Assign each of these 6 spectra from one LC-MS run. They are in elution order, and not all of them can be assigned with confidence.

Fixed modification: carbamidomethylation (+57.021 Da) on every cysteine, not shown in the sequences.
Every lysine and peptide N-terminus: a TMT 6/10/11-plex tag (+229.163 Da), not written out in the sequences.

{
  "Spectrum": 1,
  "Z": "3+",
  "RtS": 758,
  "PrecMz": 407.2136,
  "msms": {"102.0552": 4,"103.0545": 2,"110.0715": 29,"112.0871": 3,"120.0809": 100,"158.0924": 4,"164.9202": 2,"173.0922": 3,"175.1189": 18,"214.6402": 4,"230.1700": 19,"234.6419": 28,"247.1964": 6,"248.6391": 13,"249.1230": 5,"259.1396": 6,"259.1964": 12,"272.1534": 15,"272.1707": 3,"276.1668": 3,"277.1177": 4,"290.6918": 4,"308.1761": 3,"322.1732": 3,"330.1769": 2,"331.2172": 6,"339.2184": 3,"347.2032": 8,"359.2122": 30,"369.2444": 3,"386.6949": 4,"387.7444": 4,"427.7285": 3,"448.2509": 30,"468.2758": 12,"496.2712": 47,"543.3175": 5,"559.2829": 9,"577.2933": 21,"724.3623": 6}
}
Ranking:
1. EHFETATR 99%
Modifications: only the fixed ones; Chemical formula: C50[13C]4H83N14[15N]O17; Calculated mass: 1218.6196 Da; Explained intensity: 80%; Measured neutral mass: 1218.619 Da; Stretches of unproven order: none
Labelled peaks: 175.1189 [y1+ +R], 276.1668 [y2+ +T], 347.2032 [y3+ +A], 448.2509 [y4+ +T], 577.2933 [y5+ +E], 724.3623 [y6+ +F], 359.2122 [b1+ +E], 496.2712 [b2+ +H], 248.6391 [b2++], 322.1732 [b3++ +F], 386.6949 [b4++ +E], 158.0924 [y1-NH3+], 259.1396 [y2-NH3+], 330.1769 [y3-NH3+], 559.2829 [y5-H2O+], 331.2172 [a1+], 468.2758 [a2+], 173.0922 [int TA], 249.1230 [int FE-CO], 277.1177 [int FE], 102.0552 [imm E], 110.0715 [imm H], 112.0871 [imm R-NH3], 120.0809 [imm F], 230.1700 [cleaved tag]

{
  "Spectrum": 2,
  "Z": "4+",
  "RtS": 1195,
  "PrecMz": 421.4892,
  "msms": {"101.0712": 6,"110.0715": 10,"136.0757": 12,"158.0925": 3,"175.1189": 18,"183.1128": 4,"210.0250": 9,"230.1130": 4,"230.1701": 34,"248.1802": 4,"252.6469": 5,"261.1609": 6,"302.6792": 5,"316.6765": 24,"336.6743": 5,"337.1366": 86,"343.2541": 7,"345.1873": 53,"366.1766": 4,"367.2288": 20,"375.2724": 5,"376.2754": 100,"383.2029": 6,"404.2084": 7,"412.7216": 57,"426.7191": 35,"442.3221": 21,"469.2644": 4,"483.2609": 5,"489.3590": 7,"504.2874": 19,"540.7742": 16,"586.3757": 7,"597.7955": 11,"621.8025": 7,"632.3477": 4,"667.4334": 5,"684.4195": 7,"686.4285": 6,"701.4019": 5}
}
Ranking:
1. HHQGYIN(deam)NLK 85%
2. something else 15%
Modifications: deamidation on N7; Chemical formula: C70[13C]8H121N19[15N]2O20; Calculated mass: 1681.9306 Da; Explained intensity: 58%; Protein: superoxide dismutase (MnSOD, I6LKW8); Measured neutral mass: 1681.928 Da; Stretches of unproven order: none
Labelled peaks: 376.2754 [y1+ +K], 489.3590 [y2+ +L], 367.2288 [b1+ +H], 504.2874 [b2+ +H], 252.6469 [b2++], 632.3477 [b3+ +Q], 316.6765 [b3++], 345.1873 [b4++ +G], 426.7191 [b5++ +Y], 483.2609 [b6++ +I], 540.7742 [b7++ +N(deam)], 597.7955 [b8++ +N], 586.3757 [y3-NH3+], 701.4019 [y4-NH3+], 336.6743 [b4-NH3++], 101.0712 [imm Q], 110.0715 [imm H], 136.0757 [imm Y], 230.1701 [cleaved tag]

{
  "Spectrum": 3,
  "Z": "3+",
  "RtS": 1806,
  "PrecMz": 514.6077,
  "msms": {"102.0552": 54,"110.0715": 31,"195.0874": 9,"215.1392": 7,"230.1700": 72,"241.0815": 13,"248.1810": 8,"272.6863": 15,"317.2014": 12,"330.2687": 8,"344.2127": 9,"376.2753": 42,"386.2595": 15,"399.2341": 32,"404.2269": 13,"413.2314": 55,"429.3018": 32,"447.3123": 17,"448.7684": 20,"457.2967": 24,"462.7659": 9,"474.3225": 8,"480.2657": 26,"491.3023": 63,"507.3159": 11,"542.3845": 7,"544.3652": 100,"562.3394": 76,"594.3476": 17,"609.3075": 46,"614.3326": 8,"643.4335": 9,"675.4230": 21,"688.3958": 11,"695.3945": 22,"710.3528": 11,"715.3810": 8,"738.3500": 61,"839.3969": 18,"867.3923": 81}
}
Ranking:
1. SYEEELAKD 99%
Modifications: only the fixed ones; Chemical formula: C62[13C]8H110N12[15N]2O24; Calculated mass: 1540.8026 Da; Explained intensity: 50%; Protein: Maltose/maltodextrin-binding periplasmic protein (malE, P0AEX9); Measured neutral mass: 1540.801 Da; Stretches of unproven order: K8-D9
Labelled peaks: 491.3023 [y2+ +KD], 562.3394 [y3+ +A], 675.4230 [y4+ +L], 317.2014 [b1+ +S], 480.2657 [b2+ +Y], 609.3075 [b3+ +E], 738.3500 [b4+ +E], 867.3923 [b5+ +E], 710.3528 [a4+], 839.3969 [a5+], 542.3845 [int LAK], 102.0552 [imm E], 230.1700 [cleaved tag]

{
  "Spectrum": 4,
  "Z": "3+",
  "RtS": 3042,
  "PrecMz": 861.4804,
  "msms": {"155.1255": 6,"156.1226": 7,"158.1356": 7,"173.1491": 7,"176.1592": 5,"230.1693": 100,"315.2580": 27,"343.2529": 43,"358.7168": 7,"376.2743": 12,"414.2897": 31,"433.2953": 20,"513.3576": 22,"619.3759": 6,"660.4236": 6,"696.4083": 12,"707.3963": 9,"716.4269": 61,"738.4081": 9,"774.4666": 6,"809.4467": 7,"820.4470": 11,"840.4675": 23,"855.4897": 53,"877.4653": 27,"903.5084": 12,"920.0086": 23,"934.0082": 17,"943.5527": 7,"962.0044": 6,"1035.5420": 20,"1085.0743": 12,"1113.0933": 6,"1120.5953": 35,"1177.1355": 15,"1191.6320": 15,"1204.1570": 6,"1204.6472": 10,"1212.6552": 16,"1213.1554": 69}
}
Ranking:
1. IAVFNEMKPENIPWGK plus a sodium ion in place of a proton (+21.982 Da), site not determined 90%
Protein: Glyceraldehyde-3-phosphate dehydrogenase (D7RF64); Measured neutral mass: 2581.419 Da
Labelled peaks: 376.2743 [y1+ +K], 433.2953 [y2+ +G], 619.3759 [y3+ +W], 716.4269 [y4+ +P], 358.7168 [y4++], 943.5527 [y6+ +NI], 1191.6320 [y8+ +PE(na)], 840.4675 [y10++ +MK], 962.0044 [y12++ +NE], 1035.5420 [y13++ +F], 1085.0743 [y14++ +V], 1120.5953 [y15++ +A], 343.2529 [b1+ +I], 414.2897 [b2+ +A], 513.3576 [b3+ +V], 660.4236 [b4+ +F], 774.4666 [b5+ +N], 903.5084 [b6+ +E], 696.4083 [b8++ +MK], 820.4470 [b10++ +PE(na)], 877.4653 [b11++ +N], 934.0082 [b12++ +I], 315.2580 [a1+], 230.1693 [cleaved tag]

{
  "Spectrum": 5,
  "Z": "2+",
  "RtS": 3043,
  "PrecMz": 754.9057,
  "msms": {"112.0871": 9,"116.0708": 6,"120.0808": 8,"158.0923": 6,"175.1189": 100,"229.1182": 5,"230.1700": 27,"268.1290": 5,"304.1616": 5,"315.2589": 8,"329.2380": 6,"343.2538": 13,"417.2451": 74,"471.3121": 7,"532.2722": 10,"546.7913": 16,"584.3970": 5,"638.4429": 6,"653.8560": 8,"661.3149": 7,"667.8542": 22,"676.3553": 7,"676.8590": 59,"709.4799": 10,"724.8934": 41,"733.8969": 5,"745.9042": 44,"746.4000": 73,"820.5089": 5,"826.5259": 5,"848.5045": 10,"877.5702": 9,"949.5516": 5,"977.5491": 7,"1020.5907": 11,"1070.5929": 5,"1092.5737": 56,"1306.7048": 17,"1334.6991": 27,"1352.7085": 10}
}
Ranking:
1. IQLLEEDLER and a sodium ion in place of a proton (+21.982 Da), position not fixed by the fragments 90%
Protein: Tropomyosin (A4URH3); Measured neutral mass: 1507.797 Da
Labelled peaks: 175.1189 [y1+ +R], 304.1616 [y2+ +E], 417.2451 [y3+ +L], 532.2722 [y4+ +D], 661.3149 [y5+ +E], 343.2538 [b1+ +I], 471.3121 [b2+ +Q], 584.3970 [b3+ +L], 848.5045 [b5+ +LE(na)], 977.5491 [b6+ +E], 1092.5737 [b7+ +D], 1334.6991 [b9+ +LE], 158.0923 [y1-NH3+], 315.2589 [a1+], 820.5089 [a5+], 949.5516 [a6+], 1306.7048 [a9+], 745.9042 [prec-H2O++], 746.4000 [prec-NH3++], 229.1182 [int DL], 112.0871 [imm R-NH3], 230.1700 [cleaved tag]

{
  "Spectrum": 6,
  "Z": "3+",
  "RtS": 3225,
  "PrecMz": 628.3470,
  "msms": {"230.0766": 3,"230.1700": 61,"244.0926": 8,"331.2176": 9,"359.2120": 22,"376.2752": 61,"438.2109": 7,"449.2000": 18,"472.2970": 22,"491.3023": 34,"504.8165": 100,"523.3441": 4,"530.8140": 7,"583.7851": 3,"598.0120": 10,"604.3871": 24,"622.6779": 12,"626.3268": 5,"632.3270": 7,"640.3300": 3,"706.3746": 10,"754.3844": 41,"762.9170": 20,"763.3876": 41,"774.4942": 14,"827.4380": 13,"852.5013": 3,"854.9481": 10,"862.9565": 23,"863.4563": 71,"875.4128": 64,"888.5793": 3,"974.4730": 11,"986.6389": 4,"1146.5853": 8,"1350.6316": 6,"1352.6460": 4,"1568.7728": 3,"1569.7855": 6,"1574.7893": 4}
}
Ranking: none found
Measured neutral mass: 1882.019 Da

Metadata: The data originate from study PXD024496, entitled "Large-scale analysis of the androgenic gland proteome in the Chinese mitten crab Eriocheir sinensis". The sample material stems from Eriocheir sinensis. Proteome profiling of the androgenic gland of the Chinese mitten crab, part of a genome project that combined multiple omics to study sexual development. Androgenic gland samples from three crabs were analysed with no experimental groups. Sample conditions: material: androgenic gland. Digestion protease: trypsin. MS2 spectra: HCD, acquired on Q Exactive HF.